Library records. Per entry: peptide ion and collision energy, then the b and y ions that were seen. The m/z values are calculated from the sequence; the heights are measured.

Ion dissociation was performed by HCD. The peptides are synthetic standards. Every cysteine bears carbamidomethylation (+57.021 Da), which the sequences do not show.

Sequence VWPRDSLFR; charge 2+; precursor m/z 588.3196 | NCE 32
175.119: 999 [y1]
286.155: 391 [b2]
322.187: 67 [y2]
445.746: 904 [y7++]
522.303: 540 [y4]
538.785: 189 [y8++]
637.330: 203 [y5]
654.336: 432 [b5]
741.368: 54 [b6]
854.452: 203 [b7]
890.484: 175 [y7]
1001.520: 364 [b8]

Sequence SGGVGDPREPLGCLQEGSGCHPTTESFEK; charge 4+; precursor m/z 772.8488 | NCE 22
145.061: 55 [b2]
202.082: 180 [b3]
301.151: 389 [b4]
358.172: 55 [b5]
469.727: 28 [y8++]
473.199: 250 [b6]
533.270: 69 [b11++]
561.781: 28 [b12++]
565.242: 42 [y15+++]
602.937: 55 [y16+++]
641.796: 139 [b13++]
646.782: 28 [y11++]
656.281: 42 [y17+++]
675.288: 42 [y18+++]
690.298: 42 [y12++]
698.338: 166 [b14++]
718.809: 305 [y13++]
745.333: 42 [y20+++]
762.367: 139 [b15++]
783.330: 305 [y14++]
826.888: 97 [b16++]
847.360: 264 [y15++]
855.396: 42 [b9]
872.732: 999 [y23+++]
903.902: 111 [y16++]
911.074: 97 [y24+++]
930.082: 958 [y25+++]
938.447: 42 [y8]
963.104: 55 [y26+++]
982.112: 83 [y27+++]
983.917: 28 [y17++]
1012.428: 97 [y18++]
1065.532: 28 [b11]
1122.554: 28 [b12]
1282.584: 14 [b13]
1395.669: 14 [b14]

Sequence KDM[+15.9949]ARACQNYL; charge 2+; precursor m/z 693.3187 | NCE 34
132.102: 60 [y1]
244.129: 130 [b2]
295.165: 300 [y2]
409.208: 20 [y3]
425.189: 50 [b7++]
462.202: 30 [b4]
489.218: 280 [b8++]
546.240: 999 [b9++]
618.303: 60 [b5]
627.771: 410 [b10++]
689.340: 40 [b6]
768.334: 10 [y6]
849.371: 70 [b7]
924.436: 40 [y7]
977.429: 110 [b8]
995.473: 60 [y8]
1091.472: 160 [b9]
1142.508: 50 [y9]
1254.535: 10 [b10]
1257.535: 70 [y10]

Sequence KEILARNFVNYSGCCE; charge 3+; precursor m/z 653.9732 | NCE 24
148.060: 430 [y1]
258.145: 20 [b2]
308.091: 819 [y2]
371.229: 20 [b3]
468.122: 100 [y3]
484.313: 40 [b4]
486.785: 40 [b8++]
525.143: 50 [y4]
536.319: 160 [b9++]
593.341: 260 [b10++]
612.175: 70 [y5]
674.872: 390 [b11++]
718.388: 390 [b12++]
746.899: 430 [b13++]
775.239: 30 [y6]
826.914: 999 [b14++]
889.281: 30 [y7]
906.930: 380 [b15++]
1071.631: 50 [b9]